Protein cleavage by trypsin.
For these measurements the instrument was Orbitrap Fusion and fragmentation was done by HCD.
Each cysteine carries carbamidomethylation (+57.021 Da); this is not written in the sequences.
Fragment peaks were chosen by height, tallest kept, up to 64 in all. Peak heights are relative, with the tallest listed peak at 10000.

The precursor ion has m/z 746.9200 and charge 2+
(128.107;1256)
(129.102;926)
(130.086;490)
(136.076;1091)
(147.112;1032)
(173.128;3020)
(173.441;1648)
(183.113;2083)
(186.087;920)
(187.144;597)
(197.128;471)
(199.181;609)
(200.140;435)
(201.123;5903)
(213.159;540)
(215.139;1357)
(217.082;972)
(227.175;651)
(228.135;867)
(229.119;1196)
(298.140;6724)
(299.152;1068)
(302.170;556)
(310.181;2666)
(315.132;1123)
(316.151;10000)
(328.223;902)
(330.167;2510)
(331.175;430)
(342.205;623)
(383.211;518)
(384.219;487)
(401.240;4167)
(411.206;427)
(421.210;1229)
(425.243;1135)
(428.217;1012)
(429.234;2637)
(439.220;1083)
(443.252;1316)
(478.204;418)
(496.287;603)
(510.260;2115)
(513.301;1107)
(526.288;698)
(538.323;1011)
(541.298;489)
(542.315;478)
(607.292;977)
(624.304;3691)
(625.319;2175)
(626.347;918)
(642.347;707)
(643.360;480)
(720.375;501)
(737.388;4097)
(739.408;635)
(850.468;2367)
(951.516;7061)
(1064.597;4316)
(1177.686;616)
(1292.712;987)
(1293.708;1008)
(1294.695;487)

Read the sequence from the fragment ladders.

The precursor, m/z 746.9200 with charge state 2+, has neutral mass 1491.825 Da.

The y ladder begins at 19.018 (water plus a proton) and is read from the C-terminus:
y1 147.112: +128.094 = K
y2 310.181: +163.069 = Y
y3 439.220: +129.039 = E
y4 510.260: +71.040 = A
y5 624.304: +114.044 = N
y6 737.388: +113.084 = L/I
y7 850.468: +113.080 = L/I
y8 951.516: +101.048 = T
y9 1064.597: +113.081 = L/I
y10 1177.686: +113.089 = L/I
y11 1292.712: +115.026 = D
From the final y ion to the whole peptide (MH+): 200.12 = a gap that could be L/I + S, or T + V

Stepping through the b ions from the N-terminus, beginning from a proton (1.007):
b2 201.123: +200.116 = a gap that could be L/I + S, or T + V
b3 316.151: +115.028 = D
b4 429.234: +113.083 = L/I
b5 542.315: +113.081 = L/I
b6 643.360: +101.045 = T

So far the sequence reads [200.116 Da]DLLTLLNAEYK, with masses in place of the unread parts. Mass does not tell L from I, so L stands for either.

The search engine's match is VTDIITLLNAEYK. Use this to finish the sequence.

200.116 Da is VT, whose residues add up to 200.116.
Its calculated mass is 1491.818 Da, and the precursor gives 1491.825.

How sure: 0.99
What each peak is:
129.102: y1-H2O
130.086: y1-NH3
136.076: Y immonium
147.112: y1
173.128: a2
183.113: b2-H2O
186.087: int. NA
187.144: int. IT-CO
197.128: int. IT-H2O
199.181: int. II-CO
200.140: int. LN-CO
201.123: b2
215.139: int. IT
217.082: int. TD
227.175: int. II
228.135: int. LN
229.119: int. DI
298.140: b3-H2O
310.181: y2
315.132: int. NAE
316.151: b3
328.223: int. IIT
330.167: int. TDI
342.205: int. DII
401.240: a4
421.210: y3-H2O
428.217: int. LNAE
429.234: b4
439.220: y3
443.252: int. TDII
510.260: y4
542.315: b5
624.304: y5
643.360: b6
737.388: y6
850.468: y7
951.516: y8
1064.597: y9
1177.686: y10
1292.712: y11
1293.708: y11 13C